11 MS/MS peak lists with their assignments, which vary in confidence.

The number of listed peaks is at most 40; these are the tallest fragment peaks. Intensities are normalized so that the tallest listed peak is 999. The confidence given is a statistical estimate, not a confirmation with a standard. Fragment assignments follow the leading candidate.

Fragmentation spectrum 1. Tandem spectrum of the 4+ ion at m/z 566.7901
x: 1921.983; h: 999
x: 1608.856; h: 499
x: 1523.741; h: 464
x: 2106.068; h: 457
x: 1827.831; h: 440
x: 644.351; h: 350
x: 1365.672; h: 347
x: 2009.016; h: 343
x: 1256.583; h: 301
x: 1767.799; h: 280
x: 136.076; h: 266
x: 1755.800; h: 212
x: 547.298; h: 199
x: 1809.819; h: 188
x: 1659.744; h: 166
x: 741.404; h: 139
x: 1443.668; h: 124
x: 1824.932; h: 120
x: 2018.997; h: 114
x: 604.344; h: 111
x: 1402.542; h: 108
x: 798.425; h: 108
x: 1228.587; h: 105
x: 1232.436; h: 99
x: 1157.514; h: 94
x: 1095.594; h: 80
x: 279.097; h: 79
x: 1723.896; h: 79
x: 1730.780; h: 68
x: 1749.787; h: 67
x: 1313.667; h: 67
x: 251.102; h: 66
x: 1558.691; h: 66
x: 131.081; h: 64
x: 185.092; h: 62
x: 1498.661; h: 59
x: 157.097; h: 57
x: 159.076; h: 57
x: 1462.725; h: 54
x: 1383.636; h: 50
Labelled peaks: nothing assigned
Best candidate: no confident match

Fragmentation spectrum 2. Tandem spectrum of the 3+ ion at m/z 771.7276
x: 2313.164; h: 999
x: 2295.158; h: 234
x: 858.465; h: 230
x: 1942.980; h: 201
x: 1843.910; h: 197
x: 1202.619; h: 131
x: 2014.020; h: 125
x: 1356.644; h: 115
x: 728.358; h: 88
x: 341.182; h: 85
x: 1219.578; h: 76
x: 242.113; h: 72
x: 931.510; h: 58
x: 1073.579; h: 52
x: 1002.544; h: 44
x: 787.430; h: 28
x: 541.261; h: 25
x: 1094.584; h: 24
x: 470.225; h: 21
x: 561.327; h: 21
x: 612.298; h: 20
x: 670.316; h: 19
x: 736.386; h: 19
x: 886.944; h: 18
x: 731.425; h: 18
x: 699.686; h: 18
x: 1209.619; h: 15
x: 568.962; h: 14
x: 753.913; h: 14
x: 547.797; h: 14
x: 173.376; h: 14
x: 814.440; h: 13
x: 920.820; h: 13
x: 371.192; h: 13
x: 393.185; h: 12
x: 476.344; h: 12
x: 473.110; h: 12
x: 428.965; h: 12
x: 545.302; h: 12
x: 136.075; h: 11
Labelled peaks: 371.192 b4 | 545.302 y5 | 547.797 y10^2+ | 728.358 b14^2+ | 787.430 y7 | 858.465 y8 | 886.944 y16^2+ | 1094.584 y10 | 1209.619 y11 | 1219.578 b12 | 1356.644 b13 | 1843.910 y17 | 1942.980 y18 | 2014.020 y19 | 2313.164 p
Best candidate: EGLAVAEEALVDHVAELTATPR, carrying a sodium ion in place of a proton (+21.982 Da) at an undetermined site
How sure: 0.40
Next best: n/a

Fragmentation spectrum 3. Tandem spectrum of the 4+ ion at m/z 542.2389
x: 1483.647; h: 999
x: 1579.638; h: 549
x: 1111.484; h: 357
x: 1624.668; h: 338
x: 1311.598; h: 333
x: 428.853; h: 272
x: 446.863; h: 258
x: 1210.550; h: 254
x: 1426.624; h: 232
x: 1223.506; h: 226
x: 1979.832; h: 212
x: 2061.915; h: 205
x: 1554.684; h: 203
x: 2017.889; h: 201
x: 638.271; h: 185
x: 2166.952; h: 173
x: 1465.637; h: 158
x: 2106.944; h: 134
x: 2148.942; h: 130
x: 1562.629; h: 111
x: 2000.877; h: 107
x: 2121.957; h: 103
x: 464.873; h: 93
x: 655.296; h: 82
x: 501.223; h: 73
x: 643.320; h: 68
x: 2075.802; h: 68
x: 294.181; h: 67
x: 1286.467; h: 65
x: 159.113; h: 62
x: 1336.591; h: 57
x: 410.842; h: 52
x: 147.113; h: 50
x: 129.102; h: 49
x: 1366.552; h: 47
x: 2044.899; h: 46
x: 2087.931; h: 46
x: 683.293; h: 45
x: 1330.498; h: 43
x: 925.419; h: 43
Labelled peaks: 159.113 a2 | 655.296 a6 | 683.293 b6 | 925.419 y8 | 1111.484 y10 | 1210.550 y11 | 1223.506 b12-18 | 1311.598 y12 | 1426.624 y13 | 1465.637 y14-18 | 1483.647 y14 | 1554.684 y15 | 1979.832 y18 | 2000.877 b19-18
Best candidate: SVHC[Carbamidomethyl]QAGDTVGEGDLLVELE + a calcium ion in place of two protons (+37.947 Da) (site open)
How sure: 0.40
Next best: n/a

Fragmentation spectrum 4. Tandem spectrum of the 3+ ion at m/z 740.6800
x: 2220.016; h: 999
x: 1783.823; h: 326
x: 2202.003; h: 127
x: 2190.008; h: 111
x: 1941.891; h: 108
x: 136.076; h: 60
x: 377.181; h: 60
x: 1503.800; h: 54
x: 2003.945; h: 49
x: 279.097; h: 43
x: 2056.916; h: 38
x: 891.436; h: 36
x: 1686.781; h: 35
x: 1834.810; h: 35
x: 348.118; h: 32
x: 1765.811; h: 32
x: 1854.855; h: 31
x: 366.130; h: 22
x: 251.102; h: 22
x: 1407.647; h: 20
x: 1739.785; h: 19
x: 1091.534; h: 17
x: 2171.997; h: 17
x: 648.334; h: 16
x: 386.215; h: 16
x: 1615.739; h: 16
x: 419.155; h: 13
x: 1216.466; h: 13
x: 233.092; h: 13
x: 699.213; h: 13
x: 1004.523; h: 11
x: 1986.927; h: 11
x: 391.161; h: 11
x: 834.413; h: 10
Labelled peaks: nothing assigned
Best candidate: unknown

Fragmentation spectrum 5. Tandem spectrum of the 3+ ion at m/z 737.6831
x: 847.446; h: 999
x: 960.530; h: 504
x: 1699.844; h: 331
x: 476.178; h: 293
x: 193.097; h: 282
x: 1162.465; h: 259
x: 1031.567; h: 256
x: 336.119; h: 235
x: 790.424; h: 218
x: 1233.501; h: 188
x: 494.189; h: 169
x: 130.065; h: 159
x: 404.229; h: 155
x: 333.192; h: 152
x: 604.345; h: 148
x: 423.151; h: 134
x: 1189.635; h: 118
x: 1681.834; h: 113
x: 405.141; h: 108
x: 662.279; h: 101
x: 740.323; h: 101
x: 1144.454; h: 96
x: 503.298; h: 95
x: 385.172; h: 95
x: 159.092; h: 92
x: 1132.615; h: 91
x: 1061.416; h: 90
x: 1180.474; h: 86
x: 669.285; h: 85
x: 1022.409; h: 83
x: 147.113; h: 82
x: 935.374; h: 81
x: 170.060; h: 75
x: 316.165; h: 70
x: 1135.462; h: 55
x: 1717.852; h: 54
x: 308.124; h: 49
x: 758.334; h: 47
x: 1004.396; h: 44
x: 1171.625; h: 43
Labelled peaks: 147.113 y1 | 159.092 Imm-W | 193.097 a1 | 308.124 a2 | 316.165 y2-17 | 333.192 y2 | 336.119 b2 | 385.172 int. PATD | 404.229 y3 | 405.141 b3-18 | 423.151 b3 | 476.178 b4-18 | 494.189 b4 | 503.298 y4 | 604.345 y5 | 662.279 b6 | 790.424 y6 | 847.446 y7 | 935.374 b9 | 960.530 y8 | 1004.396 b10-18 | 1022.409 b10 | 1031.567 y9 | 1061.416 b11-18 | 1132.615 y10 | 1162.465 b12-18 | 1171.625 y11-18 | 1180.474 b12 | 1189.635 y11 | 1233.501 b13-18 | 1699.844 y17-18 | 1717.852 y17
Best candidate: [Carbamidomethyl]-YDSAPATDGSGTALGWTVAWK
How sure: 0.70
Next best: n/a

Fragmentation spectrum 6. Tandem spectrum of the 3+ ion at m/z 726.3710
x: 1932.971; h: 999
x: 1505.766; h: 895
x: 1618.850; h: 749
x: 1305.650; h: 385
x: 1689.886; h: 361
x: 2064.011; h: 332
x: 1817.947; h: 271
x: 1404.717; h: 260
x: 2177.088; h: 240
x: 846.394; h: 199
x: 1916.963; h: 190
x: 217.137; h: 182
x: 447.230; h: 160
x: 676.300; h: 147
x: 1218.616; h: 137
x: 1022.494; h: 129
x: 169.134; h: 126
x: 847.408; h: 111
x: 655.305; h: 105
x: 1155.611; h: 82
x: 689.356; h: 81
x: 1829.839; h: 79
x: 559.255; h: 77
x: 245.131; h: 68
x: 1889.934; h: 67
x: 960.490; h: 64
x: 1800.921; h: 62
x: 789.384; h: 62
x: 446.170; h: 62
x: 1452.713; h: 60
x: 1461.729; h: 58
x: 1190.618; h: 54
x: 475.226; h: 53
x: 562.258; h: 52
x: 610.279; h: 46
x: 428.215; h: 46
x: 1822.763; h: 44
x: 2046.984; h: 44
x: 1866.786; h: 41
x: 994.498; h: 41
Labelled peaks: nothing assigned
Best candidate: no peptide assigned

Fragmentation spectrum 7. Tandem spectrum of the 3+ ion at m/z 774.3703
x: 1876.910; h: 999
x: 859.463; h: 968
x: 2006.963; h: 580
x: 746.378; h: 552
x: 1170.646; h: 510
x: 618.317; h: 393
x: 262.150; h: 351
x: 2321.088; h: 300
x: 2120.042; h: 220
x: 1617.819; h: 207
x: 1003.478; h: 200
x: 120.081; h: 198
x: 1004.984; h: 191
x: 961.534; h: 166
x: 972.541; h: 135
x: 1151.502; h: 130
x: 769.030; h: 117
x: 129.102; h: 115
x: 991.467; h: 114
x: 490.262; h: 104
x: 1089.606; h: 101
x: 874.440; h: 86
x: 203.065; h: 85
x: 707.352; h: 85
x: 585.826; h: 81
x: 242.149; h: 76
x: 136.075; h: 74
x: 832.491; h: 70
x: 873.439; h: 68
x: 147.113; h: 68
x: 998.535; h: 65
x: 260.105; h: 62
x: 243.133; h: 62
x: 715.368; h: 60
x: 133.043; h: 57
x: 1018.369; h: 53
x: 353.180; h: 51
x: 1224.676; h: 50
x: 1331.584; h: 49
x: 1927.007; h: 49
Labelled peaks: 129.102 y1-18 | 136.075 Imm-Y | 147.113 y1 | 203.065 b2 | 832.491 y7 | 873.439 y14^2+ | 961.534 y8 | 1003.478 y16^2+ | 1018.369 b8 | 1617.819 y13 | 1876.910 y15 | 2321.088 p
Best candidate: SDLEMQYETLQEELMALKK with a sodium ion in place of a proton (+21.982 Da) (unlocalised)
How sure: 0.90
Next best: n/a
Organism: Homo sapiens

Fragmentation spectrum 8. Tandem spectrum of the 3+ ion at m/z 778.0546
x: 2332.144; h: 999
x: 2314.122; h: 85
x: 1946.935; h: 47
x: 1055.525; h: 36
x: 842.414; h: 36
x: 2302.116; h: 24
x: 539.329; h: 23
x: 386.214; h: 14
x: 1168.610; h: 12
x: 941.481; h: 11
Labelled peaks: 386.214 y3 | 1946.935 b18 | 2332.144 p
Best candidate: KSESEVEEAAAIIAQRPDNPR with a sodium ion in place of a proton (+21.982 Da) (unlocalised)
How sure: 0.40
Next best: n/a

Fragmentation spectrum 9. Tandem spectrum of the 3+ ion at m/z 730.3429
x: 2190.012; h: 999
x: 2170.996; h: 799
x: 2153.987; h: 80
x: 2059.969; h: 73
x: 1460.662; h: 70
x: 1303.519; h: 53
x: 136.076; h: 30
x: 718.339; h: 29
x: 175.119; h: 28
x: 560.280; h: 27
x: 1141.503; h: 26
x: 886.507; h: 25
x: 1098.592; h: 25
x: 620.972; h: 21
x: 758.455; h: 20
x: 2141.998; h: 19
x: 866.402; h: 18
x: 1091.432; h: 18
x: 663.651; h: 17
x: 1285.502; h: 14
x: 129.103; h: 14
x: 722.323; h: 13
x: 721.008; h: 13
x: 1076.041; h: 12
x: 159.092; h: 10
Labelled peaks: 175.119 y1 | 663.651 y17^3+ | 758.455 y7 | 866.402 y15^2+ | 886.507 y8 | 1091.432 b9 | 1098.592 y10 | 1285.502 b11-18 | 1303.519 b11 | 2059.969 y18
Best candidate: EAEKLESEHPDQAQAILSR + a calcium ion in place of two protons (+37.947 Da) (site open)
How sure: 0.40
Next best: n/a

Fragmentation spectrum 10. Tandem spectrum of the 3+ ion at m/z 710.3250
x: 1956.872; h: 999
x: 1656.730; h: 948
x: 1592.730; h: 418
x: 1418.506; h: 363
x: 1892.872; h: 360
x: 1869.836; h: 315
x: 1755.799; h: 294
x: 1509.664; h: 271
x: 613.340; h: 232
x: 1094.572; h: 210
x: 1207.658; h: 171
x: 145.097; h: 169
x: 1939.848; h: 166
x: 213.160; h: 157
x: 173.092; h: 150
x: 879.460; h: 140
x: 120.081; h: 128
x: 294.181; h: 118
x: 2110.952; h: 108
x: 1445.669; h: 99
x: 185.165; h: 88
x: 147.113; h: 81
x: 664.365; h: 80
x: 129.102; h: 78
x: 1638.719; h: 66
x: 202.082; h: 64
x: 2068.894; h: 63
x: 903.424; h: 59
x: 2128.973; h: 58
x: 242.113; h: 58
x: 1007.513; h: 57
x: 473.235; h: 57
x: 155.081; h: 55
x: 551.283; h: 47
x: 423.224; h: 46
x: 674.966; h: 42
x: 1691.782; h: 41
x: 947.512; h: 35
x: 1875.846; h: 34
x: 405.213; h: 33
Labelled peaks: 120.081 Imm-F | 129.102 y1-18 | 145.097 a2 | 147.113 y1 | 155.081 b2-18 | 173.092 b2 | 202.082 int. SN | 242.113 b3-18 | 294.181 y2 | 405.213 y3-18 | 423.224 y3 | 473.235 b5 | 551.283 y4 | 664.365 y5 | 879.460 y7 | 1007.513 y8 | 1445.669 y12-64 | 1509.664 y12 | 1592.730 y13-64 | 1638.719 y13-18 | 1656.730 y13 | 1755.799 y14 | 1869.836 y15 | 1892.872 y16-64 | 1939.848 y16-17 | 1956.872 y16
Best candidate: ATSNVFAM[Oxidation]FDQSQIQEFK and a sodium ion in place of a proton (+21.982 Da), position not fixed by the fragments
How sure: 0.90
Next best: n/a

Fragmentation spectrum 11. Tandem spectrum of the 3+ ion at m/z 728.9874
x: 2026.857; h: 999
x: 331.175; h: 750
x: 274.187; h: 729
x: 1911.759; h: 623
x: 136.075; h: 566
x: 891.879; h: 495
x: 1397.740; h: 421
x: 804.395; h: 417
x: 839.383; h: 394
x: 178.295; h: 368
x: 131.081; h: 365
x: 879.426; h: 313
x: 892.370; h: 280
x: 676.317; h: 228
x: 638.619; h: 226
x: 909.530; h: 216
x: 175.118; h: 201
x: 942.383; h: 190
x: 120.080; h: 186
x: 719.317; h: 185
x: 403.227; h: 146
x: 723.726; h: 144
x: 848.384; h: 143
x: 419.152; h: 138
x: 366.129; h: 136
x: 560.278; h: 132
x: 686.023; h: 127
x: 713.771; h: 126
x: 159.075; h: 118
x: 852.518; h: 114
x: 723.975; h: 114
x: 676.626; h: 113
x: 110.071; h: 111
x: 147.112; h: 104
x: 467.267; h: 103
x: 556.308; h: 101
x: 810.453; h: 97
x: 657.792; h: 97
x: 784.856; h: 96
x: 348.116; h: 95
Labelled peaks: 110.071 Imm-H | 131.081 a2 | 136.075 Imm-Y | 159.075 b2 | 175.118 y1 | 274.187 y2 | 403.227 y3 | 676.317 y6 | 839.383 y7 | 1911.759 b19 | 2026.857 y19
Best candidate: SADESGQALLAAGHYASDEVR + a calcium ion in place of two protons (+37.947 Da) (site open)
How sure: 0.40
Next best: n/a

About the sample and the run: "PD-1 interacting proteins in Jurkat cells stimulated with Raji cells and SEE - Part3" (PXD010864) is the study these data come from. Biological source: Homo sapiens. The digestion used trypsin. Spectrometer: Orbitrap Fusion Lumos. Where isotope peaks gave a fragment's charge, it was converted to its singly charged m/z.